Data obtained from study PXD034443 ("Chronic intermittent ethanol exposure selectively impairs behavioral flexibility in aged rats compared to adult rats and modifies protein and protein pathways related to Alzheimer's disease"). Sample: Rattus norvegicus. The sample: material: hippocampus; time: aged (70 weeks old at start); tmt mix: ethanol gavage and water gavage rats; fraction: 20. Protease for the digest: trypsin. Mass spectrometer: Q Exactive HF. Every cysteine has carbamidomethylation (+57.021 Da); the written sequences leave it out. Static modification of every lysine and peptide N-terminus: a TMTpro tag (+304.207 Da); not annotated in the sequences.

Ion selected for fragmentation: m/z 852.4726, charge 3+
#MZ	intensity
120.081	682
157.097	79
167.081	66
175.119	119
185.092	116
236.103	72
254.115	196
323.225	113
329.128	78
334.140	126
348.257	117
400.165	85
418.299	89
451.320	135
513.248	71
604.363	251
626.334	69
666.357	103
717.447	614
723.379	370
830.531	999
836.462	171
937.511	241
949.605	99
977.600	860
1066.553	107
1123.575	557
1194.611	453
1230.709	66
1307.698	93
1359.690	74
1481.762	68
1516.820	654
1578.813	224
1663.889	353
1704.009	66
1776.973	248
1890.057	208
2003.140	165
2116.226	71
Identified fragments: 175.12 [y1] | 666.36 [y6] | 723.38 [y7] | 836.46 [y8] | 937.51 [y9] | 1066.55 [y10] | 1123.58 [y11] | 1194.61 [y12] | 1307.70 [y13] | 1481.76 [y15] | 1578.81 [y16] | 418.30 [b1] | 604.36 [b3] | 717.45 [b4] | 830.53 [b5] | 977.60 [b6] | 1890.06 [b16] | 1230.71 [b9-18] | 949.61 [a6] | 157.10 [int PS-28] | 167.08 [int PS-18] | 185.09 [int PS] | 120.08 [immonium F]
Sequence: LGELLFPSSLAGETLGSFSGLR
Posterior probability: 99%
Chemical formula: C110[13C]7H188N26[15N]2O35; Precursor mass error: -0.3 ppm; Matched intensity: 71%; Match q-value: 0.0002; Neutral mass: 2554.396 Da; Residues the ladder does not order: G2-E3, S17-L21